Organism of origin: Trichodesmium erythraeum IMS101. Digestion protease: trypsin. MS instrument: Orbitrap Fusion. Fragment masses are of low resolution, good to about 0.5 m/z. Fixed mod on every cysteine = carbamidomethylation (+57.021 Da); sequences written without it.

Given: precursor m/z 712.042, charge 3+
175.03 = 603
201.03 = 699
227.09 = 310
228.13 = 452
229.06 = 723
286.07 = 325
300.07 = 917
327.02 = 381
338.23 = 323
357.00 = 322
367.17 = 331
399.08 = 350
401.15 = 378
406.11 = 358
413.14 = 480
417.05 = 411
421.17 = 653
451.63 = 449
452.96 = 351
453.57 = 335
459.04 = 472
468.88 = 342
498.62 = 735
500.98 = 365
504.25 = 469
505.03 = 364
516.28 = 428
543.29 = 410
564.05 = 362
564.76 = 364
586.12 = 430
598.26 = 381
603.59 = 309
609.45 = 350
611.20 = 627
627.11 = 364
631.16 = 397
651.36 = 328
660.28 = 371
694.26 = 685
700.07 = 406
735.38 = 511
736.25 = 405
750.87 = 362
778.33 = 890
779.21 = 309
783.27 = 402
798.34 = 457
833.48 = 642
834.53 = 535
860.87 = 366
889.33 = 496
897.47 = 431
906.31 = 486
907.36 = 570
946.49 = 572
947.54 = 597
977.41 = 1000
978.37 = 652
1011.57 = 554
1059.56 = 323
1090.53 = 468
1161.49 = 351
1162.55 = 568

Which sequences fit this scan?
- VWGTAAGCVAAIAQYVDILR [almost certain]

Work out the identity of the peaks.
175.03 = y(1), 286.07 = b(2), 401.15 = y(3), 516.28 = y(4), 586.12 = b(6), 778.33 = y(6), 779.21 = y(6) iso1, 906.31 = y(7), 977.41 = y(8), 978.37 = y(8) iso1, 1090.53 = y(9), 1161.49 = y(10)

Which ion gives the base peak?
mz=977.41; ion=y(8); description=the last 8 residues (AQYVDILR), charge 1+

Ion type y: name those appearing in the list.
y1, y3, y4, y6, y7, y8, y9 and y10.

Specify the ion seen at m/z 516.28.
The identity of the m/z 516.28 peak is y(4): the last 4 residues (DILR), charge 1+.